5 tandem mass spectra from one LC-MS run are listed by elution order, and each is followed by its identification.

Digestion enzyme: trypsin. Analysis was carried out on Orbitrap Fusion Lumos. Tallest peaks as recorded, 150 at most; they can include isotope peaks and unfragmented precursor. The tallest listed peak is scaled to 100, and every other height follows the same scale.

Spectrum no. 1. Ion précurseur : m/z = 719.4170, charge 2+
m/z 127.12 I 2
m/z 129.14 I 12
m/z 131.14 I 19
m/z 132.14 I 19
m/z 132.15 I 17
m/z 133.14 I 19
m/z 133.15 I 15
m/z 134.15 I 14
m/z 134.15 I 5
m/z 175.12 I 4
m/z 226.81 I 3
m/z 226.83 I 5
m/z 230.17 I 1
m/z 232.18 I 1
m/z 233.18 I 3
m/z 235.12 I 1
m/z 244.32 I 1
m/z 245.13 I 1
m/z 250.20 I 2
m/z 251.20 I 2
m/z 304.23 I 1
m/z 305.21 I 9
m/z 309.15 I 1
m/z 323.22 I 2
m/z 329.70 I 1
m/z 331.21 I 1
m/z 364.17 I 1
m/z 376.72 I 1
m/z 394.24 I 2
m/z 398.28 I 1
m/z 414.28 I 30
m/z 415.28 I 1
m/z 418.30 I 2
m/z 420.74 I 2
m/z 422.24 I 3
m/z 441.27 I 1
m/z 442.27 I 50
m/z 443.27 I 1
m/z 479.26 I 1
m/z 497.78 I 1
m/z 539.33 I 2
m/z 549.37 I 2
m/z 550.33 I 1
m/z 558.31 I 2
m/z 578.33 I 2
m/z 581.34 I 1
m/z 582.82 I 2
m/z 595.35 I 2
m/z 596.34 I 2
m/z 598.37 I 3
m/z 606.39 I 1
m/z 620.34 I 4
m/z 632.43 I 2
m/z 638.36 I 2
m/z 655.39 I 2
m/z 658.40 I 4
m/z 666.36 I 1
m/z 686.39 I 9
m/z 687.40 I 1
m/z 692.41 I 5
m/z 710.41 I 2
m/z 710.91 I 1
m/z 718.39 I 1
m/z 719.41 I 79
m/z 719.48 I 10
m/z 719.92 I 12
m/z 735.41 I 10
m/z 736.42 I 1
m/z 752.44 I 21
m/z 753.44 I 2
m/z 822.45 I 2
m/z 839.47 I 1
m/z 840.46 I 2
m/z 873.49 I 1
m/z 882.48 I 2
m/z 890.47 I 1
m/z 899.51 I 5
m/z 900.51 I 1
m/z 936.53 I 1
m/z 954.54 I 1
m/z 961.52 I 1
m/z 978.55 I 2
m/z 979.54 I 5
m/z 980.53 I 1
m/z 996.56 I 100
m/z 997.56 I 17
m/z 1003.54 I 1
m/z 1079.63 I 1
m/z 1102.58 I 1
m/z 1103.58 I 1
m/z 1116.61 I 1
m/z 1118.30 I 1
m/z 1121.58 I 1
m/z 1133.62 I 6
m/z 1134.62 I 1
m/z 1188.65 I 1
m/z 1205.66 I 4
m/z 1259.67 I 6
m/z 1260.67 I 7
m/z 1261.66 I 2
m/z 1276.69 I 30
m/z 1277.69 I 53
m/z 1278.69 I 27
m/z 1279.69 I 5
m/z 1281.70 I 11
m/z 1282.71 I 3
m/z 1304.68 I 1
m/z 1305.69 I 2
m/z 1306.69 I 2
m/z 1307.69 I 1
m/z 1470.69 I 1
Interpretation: (tmtpro)-HPFPGPGLGVR 99%
Bonds covered: 9 of 10
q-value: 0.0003
Annotation: 127.12 is reporter ion, 129.14 is reporter ion, 131.14 is reporter ion, 132.14 is reporter ion, 132.15 is reporter ion, 133.14 is reporter ion, 133.15 is reporter ion, 134.15 is reporter ion, 134.15 is reporter ion, 175.12 is y1, 245.13 is internal-PF, 305.21 is tag ion, 309.15 is internal-PGPG, 331.21 is y3, 376.72 is y8^2, 414.28 is a1, 415.28 is a1 iso1, 420.74 is b5^2, 422.24 is internal-PGPGL, 442.27 is b1, 443.27 is b1 iso1, 479.26 is internal-PGPGLG, 497.78 is b7^2, 539.33 is b2, 581.34 is y6-17, 582.82 is b9^2, 598.37 is y6, 638.36 is y7-17, 655.39 is y7, 658.40 is a3, 686.39 is b3, 687.40 is b3 iso1, 710.41 is precursor-18^2, 719.41 is precursor^2, 719.92 is precursor^2 iso1, 735.41 is y8-17, 736.42 is y8-17 iso1, 752.44 is y8, 753.44 is y8 iso1, 840.46 is b5, 882.48 is y9-17, 899.51 is y9, 900.51 is y9 iso1, 979.54 is y10-17, 980.53 is y10-17 iso1, 996.56 is y10, 997.56 is y10 iso1

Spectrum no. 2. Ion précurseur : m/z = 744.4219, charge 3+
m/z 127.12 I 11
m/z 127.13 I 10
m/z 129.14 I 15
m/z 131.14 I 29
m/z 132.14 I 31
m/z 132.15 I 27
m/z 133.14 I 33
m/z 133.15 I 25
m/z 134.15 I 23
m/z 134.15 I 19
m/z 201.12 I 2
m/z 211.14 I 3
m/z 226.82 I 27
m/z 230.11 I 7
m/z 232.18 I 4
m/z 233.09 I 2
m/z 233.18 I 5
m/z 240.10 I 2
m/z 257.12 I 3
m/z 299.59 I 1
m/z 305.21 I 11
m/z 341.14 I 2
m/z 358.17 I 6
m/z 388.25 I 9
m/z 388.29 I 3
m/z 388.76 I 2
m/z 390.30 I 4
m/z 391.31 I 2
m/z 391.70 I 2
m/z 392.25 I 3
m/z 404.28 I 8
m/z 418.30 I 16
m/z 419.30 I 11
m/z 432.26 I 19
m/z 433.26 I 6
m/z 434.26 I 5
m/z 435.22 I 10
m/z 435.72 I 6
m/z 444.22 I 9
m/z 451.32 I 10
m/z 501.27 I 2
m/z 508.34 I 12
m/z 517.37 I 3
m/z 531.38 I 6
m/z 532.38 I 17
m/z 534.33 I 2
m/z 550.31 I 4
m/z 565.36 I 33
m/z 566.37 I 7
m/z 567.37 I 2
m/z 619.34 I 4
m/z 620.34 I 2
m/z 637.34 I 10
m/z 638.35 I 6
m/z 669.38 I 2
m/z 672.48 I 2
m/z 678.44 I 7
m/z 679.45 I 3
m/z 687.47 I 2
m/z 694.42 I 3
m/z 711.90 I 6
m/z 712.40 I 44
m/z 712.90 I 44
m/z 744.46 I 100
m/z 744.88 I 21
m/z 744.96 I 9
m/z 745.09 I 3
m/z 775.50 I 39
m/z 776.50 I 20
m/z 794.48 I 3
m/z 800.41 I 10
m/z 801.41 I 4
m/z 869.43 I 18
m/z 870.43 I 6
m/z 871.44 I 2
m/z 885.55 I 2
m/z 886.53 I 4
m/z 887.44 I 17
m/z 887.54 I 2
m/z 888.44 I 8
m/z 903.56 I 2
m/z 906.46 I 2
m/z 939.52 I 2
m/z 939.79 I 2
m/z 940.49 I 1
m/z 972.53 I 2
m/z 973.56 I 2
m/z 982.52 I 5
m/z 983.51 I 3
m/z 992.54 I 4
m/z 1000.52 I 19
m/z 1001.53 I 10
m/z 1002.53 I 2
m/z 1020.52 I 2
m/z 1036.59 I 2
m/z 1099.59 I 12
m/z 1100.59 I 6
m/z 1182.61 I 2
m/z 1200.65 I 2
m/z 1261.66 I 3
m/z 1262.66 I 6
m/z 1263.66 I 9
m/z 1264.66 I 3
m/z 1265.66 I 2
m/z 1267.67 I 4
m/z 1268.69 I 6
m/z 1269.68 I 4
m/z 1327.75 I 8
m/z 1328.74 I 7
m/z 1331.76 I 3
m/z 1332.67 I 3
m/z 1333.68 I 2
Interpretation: (tmtpro)-STGSYSLVTQQPLGGK(tmtpro) 99%
Bonds covered: 14 of 15
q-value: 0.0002
Annotation: 127.12 is reporter ion, 127.13 is reporter ion, 129.14 is reporter ion, 131.14 is reporter ion, 132.14 is reporter ion, 132.15 is reporter ion, 133.14 is reporter ion, 133.15 is reporter ion, 134.15 is reporter ion, 134.15 is reporter ion, 201.12 is internal-SL, 211.14 is internal-PL, 230.11 is internal-TQ, 257.12 is internal-QQ, 305.21 is tag ion, 358.17 is internal-TQQ, 388.25 is y5^2, 388.76 is y5^2 iso1, 392.25 is b1, 451.32 is y1, 508.34 is y2, 550.31 is b3, 565.36 is y3, 566.37 is y3 iso1, 567.37 is y3 iso2, 619.34 is b4-18, 620.34 is b4-18 iso1, 637.34 is b4, 638.35 is b4 iso1, 678.44 is y4, 775.50 is y5, 776.50 is y5 iso1, 800.41 is b5, 801.41 is b5 iso1, 869.43 is b6-18, 870.43 is b6-18 iso1, 871.44 is b6-18 iso2, 886.53 is y6-17, 887.44 is b6, 887.54 is y6-17 iso1, 888.44 is b6 iso1, 903.56 is y6, 972.53 is a7, 982.52 is b7-18, 1000.52 is b7, 1001.53 is b7 iso1, 1002.53 is b7 iso2, 1099.59 is b8, 1100.59 is b8 iso1, 1200.65 is b9

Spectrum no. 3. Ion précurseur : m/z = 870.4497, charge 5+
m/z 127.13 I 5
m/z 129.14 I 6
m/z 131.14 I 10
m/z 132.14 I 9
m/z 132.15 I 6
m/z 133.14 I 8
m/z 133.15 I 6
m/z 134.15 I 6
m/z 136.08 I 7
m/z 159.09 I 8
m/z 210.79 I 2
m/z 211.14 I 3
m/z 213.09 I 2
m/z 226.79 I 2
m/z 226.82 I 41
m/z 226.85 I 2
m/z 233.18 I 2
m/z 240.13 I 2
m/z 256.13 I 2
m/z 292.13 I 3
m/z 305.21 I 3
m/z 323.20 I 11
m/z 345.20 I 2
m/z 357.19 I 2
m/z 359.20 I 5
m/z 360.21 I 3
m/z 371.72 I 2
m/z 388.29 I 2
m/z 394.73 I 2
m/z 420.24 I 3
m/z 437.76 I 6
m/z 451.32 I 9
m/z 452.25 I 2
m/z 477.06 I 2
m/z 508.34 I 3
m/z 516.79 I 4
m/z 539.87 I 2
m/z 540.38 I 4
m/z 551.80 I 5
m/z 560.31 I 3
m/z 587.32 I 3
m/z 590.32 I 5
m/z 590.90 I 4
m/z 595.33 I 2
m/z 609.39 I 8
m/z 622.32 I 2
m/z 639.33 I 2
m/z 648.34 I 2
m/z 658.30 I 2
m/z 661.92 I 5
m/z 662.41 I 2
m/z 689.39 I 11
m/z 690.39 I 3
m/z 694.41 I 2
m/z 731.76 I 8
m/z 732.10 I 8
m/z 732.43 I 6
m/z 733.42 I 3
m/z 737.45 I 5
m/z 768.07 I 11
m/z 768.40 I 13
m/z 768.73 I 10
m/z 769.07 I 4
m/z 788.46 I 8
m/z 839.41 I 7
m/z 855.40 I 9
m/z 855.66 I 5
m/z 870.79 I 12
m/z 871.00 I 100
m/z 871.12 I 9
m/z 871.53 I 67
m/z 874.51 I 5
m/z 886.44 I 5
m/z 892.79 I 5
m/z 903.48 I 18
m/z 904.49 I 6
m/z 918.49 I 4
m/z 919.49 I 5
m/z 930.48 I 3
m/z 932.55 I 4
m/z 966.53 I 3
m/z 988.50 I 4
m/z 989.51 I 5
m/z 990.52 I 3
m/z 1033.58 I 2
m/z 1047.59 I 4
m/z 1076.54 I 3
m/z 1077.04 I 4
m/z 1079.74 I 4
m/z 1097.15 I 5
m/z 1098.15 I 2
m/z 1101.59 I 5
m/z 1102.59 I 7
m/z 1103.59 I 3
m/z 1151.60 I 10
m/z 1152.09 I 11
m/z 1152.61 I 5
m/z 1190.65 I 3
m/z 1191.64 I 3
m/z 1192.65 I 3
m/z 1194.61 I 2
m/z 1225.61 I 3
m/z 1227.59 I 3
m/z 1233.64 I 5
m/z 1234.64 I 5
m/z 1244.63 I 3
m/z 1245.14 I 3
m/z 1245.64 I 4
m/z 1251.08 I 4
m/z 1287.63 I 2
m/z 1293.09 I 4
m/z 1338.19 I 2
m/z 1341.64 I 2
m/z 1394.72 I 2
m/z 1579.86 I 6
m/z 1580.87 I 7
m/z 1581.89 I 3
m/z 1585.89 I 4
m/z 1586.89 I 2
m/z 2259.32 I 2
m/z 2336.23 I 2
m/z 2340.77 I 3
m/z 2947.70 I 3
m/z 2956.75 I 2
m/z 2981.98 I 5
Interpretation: (tmtpro)-NGNVVDYQTGPIIWGEPGTNGQHAFYQLIHQGTK(tmtpro) 90%
Bonds covered: 11 of 33
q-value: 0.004
Annotation: 127.13 is reporter ion, 129.14 is reporter ion, 131.14 is reporter ion, 132.14 is reporter ion, 132.15 is reporter ion, 133.14 is reporter ion, 133.15 is reporter ion, 134.15 is reporter ion, 136.08 is Imm-Y, 159.09 is Imm-W, 256.13 is internal-TGP, 305.21 is tag ion, 357.19 is internal-IWG, 437.76 is y5^2, 451.32 is y1, 590.32 is b3, 609.39 is y3, 689.39 is b4, 690.39 is b4 iso1, 737.45 is y4, 788.46 is b5, 874.51 is y5, 903.48 is b6, 904.49 is b6 iso1, 966.53 is y14^2, 1102.59 is y17^2, 1194.61 is b8

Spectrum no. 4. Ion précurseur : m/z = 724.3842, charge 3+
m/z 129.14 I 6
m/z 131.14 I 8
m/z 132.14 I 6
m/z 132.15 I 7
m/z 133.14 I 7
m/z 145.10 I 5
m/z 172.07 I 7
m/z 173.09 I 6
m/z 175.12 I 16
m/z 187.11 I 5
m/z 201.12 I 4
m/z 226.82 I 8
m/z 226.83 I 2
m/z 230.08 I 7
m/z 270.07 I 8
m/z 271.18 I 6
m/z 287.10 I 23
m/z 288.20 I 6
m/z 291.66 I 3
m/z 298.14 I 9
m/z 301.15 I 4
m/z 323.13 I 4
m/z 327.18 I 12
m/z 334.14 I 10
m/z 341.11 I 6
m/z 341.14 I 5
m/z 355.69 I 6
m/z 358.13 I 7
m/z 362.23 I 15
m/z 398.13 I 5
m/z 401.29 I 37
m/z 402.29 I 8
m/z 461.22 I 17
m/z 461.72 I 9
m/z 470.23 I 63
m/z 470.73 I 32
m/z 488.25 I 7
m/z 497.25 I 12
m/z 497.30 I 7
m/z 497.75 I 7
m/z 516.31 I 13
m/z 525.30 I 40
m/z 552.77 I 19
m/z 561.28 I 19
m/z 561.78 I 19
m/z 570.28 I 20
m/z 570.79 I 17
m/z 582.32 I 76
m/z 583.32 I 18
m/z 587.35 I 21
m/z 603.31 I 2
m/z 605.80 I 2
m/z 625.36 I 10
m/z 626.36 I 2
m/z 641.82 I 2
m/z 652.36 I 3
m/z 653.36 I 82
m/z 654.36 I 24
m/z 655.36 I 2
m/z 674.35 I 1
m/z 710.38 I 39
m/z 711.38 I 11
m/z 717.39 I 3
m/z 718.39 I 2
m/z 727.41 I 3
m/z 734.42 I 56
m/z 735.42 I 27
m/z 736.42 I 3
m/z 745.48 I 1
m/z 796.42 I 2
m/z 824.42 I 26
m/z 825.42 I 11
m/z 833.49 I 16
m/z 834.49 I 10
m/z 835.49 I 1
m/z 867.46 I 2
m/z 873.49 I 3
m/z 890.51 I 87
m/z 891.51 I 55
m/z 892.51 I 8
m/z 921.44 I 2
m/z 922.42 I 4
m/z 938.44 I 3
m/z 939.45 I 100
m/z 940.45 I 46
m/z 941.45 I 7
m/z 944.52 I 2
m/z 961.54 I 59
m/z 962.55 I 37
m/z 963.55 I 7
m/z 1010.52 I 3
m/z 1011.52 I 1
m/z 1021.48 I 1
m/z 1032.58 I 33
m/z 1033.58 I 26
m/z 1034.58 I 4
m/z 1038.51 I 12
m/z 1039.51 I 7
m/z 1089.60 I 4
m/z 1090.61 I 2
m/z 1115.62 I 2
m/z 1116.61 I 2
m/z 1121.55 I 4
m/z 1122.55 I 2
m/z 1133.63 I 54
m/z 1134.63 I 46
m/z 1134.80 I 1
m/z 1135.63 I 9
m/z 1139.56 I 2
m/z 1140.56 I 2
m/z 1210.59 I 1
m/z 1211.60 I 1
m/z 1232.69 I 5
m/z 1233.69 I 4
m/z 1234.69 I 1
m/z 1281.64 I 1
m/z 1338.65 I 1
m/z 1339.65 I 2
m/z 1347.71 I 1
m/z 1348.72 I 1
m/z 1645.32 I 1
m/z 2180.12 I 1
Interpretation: (tmtpro)-GYGAGNDVTAAGVFADLLR 99%
Bonds covered: 18 of 18
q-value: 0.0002
Annotation: 129.14 is reporter ion, 131.14 is reporter ion, 132.14 is reporter ion, 132.15 is reporter ion, 133.14 is reporter ion, 145.10 is internal-TA-28, 172.07 is internal-GN, 173.09 is internal-TA, 175.12 is y1, 201.12 is internal-VT, 230.08 is internal-ND, 271.18 is y2-17, 287.10 is internal-GND, 288.20 is y2, 301.15 is internal-TAAG, 334.14 is internal-FAD, 358.13 is internal-AGND, 362.23 is b1, 401.29 is y3, 402.29 is y3 iso1, 497.30 is a2, 516.31 is y4, 525.30 is b2, 582.32 is b3, 583.32 is b3 iso1, 587.35 is y5, 625.36 is a4, 626.36 is a4 iso1, 653.36 is b4, 654.36 is b4 iso1, 655.36 is b4 iso2, 710.38 is b5, 711.38 is b5 iso1, 717.39 is y6-17, 734.42 is y6, 735.42 is y6 iso1, 736.42 is y6 iso2, 796.42 is a6, 824.42 is b6, 825.42 is b6 iso1, 833.49 is y7, 834.49 is y7 iso1, 835.49 is y7 iso2, 873.49 is y8-17, 890.51 is y8, 891.51 is y8 iso1, 892.51 is y8 iso2, 921.44 is b7-18, 922.42 is b7-17, 939.45 is b7, 940.45 is b7 iso1, 941.45 is b7 iso2, 944.52 is y9-17, 961.54 is y9, 962.55 is y9 iso1, 963.55 is y9 iso2, 1010.52 is a8, 1011.52 is a8 iso1, 1021.48 is b8-17, 1032.58 is y10, 1033.58 is y10 iso1, 1034.58 is y10 iso2, 1038.51 is b8, 1039.51 is b8 iso1, 1115.62 is y11-18, 1116.61 is y11-17, 1121.55 is b9-18, 1122.55 is b9-18 iso1, 1133.63 is y11, 1134.63 is y11 iso1, 1135.63 is y11 iso2, 1139.56 is b9, 1140.56 is b9 iso1, 1210.59 is b10, 1211.60 is b10 iso1, 1232.69 is y12, 1233.69 is y12 iso1, 1234.69 is y12 iso2, 1281.64 is b11, 1338.65 is b12, 1339.65 is b12 iso1

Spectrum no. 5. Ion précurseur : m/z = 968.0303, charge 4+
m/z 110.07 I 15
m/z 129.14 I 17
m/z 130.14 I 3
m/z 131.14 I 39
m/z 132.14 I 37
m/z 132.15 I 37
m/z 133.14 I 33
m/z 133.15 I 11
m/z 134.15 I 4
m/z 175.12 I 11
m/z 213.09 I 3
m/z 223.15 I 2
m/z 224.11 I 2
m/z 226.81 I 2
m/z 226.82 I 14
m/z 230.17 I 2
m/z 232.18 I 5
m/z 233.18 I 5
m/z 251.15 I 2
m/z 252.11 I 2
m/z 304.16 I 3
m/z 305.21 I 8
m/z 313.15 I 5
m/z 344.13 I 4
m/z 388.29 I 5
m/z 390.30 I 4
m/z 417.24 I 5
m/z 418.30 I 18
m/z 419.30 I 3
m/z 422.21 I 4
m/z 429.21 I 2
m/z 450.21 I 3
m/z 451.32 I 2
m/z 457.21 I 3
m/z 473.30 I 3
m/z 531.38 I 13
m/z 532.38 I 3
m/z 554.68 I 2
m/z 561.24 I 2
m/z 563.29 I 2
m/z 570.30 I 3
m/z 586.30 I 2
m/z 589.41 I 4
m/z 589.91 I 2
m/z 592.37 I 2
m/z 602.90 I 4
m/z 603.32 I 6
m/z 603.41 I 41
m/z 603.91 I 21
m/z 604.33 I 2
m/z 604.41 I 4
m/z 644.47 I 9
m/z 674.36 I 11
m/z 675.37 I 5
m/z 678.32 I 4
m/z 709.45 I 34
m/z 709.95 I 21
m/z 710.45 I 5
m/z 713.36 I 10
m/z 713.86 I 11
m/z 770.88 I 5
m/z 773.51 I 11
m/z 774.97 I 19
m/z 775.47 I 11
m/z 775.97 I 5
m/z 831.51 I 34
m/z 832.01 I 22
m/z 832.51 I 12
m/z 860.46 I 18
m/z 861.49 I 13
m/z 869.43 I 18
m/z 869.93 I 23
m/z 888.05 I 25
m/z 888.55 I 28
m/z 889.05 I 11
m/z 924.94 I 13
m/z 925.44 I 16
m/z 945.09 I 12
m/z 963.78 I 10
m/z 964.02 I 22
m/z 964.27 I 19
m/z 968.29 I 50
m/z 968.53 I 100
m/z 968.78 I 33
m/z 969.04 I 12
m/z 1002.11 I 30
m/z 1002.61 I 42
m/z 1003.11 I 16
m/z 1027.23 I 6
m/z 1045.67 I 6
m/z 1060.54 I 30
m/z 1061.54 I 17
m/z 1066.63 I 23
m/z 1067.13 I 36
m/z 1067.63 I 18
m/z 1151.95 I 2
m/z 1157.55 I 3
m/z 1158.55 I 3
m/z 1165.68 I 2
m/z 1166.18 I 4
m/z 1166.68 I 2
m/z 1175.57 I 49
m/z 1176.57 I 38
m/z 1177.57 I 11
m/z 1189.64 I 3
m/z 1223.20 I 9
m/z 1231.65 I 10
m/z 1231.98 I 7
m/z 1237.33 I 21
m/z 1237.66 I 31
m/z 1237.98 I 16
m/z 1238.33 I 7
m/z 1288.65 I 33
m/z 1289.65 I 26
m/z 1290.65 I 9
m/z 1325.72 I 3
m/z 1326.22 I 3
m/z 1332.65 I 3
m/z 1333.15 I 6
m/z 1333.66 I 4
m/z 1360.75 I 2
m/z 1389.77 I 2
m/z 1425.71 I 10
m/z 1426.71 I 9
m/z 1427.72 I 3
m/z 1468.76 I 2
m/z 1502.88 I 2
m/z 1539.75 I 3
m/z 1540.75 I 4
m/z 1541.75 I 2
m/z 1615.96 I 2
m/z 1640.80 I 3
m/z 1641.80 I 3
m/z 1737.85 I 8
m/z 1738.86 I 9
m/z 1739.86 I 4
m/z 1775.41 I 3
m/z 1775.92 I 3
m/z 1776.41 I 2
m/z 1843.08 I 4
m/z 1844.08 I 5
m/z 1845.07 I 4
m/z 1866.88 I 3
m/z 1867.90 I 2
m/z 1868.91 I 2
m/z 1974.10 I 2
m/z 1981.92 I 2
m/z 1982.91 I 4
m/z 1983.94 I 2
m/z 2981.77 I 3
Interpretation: (tmtpro)-LLLEK(tmtpro)PDMLLLDEPTNHLDAESVAWLER 99%
Bonds covered: 24 of 27
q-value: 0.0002
Annotation: 110.07 is Imm-H, 129.14 is reporter ion, 130.14 is reporter ion, 131.14 is reporter ion, 132.14 is reporter ion, 132.15 is reporter ion, 133.14 is reporter ion, 133.15 is reporter ion, 134.15 is reporter ion, 175.12 is y1, 213.09 is internal-PD, 223.15 is internal-HL-28, 224.11 is internal-NH-28, 251.15 is internal-HL, 252.11 is internal-NH, 304.16 is y2, 305.21 is tag ion, 313.15 is internal-PTN, 344.13 is internal-PDM, 390.30 is a1, 417.24 is y3, 418.30 is b1, 419.30 is b1 iso1, 429.21 is internal-WLE, 450.21 is internal-PTNH, 457.21 is internal-PDML, 531.38 is b2, 532.38 is b2 iso1, 563.29 is internal-PTNHL, 570.30 is internal-PDMLL, 586.30 is y4-17, 603.32 is y4, 603.41 is b5^2, 603.91 is b5^2 iso1, 604.33 is y4 iso1, 604.41 is b5^2 iso2, 644.47 is b3, 674.36 is y5, 675.37 is y5 iso1, 678.32 is internal-PTNHLD, 709.45 is b7^2, 709.95 is b7^2 iso1, 710.45 is b7^2 iso2, 713.36 is y12^2, 713.86 is y12^2 iso1, 773.51 is b4, 774.97 is b8^2, 775.47 is b8^2 iso1, 775.97 is b8^2 iso2, 831.51 is b9^2, 832.01 is b9^2 iso1, 832.51 is b9^2 iso2, 860.46 is y7, 869.43 is y15^2, 869.93 is y15^2 iso1, 888.05 is b10^2, 888.55 is b10^2 iso1, 889.05 is b10^2 iso2, 924.94 is y16-18^2, 925.44 is y16-18^2 iso1, 963.78 is precursor-17^4, 964.02 is precursor-17^4 iso1, 964.27 is precursor-17^4 iso2, 1002.11 is b12^2, 1002.61 is b12^2 iso1, 1003.11 is b12^2 iso2, 1060.54 is y9, 1061.54 is y9 iso1, 1066.63 is b13^2, 1067.13 is b13^2 iso1, 1067.63 is b13^2 iso2, 1157.55 is y10-18, 1158.55 is y10-17, 1165.68 is b15^2, 1166.18 is b15^2 iso1, 1166.68 is b15^2 iso2, 1175.57 is y10, 1176.57 is y10 iso1, 1177.57 is y10 iso2, 1288.65 is y11, 1289.65 is y11 iso1, 1290.65 is y11 iso2, 1332.65 is y23^2, 1333.15 is y23^2 iso1, 1333.66 is y23^2 iso2, 1425.71 is y12, 1426.71 is y12 iso1, 1427.72 is y12 iso2, 1539.75 is y13, 1540.75 is y13 iso1, 1541.75 is y13 iso2, 1640.80 is y14, 1641.80 is y14 iso1, 1737.85 is y15, 1738.86 is y15 iso1, 1739.86 is y15 iso2, 1866.88 is y16, 1867.90 is y16 iso1, 1868.91 is y16 iso2, 1981.92 is y17, 1982.91 is y17 iso1